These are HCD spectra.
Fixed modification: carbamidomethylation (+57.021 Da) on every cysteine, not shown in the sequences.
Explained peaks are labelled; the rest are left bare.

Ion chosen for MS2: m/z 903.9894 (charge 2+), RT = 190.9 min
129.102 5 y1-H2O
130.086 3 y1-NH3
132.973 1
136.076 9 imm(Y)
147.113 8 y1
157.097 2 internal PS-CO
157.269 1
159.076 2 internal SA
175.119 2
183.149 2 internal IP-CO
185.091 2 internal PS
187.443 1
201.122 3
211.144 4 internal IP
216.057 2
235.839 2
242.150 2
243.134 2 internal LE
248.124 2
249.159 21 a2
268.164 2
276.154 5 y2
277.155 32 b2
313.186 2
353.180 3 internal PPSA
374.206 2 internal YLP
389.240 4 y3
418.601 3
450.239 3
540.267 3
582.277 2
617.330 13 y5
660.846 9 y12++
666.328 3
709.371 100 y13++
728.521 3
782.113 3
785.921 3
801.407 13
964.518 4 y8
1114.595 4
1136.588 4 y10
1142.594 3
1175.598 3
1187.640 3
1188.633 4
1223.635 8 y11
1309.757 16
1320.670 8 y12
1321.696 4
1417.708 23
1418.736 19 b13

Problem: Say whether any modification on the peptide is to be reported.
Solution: No, none.

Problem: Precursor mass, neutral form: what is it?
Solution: Neutral mass: 1805.964 Da; formula: (m/z − 1.00728) × 2.

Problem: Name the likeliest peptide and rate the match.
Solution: {"YLIPPSATAYLPMLEK": "99%"}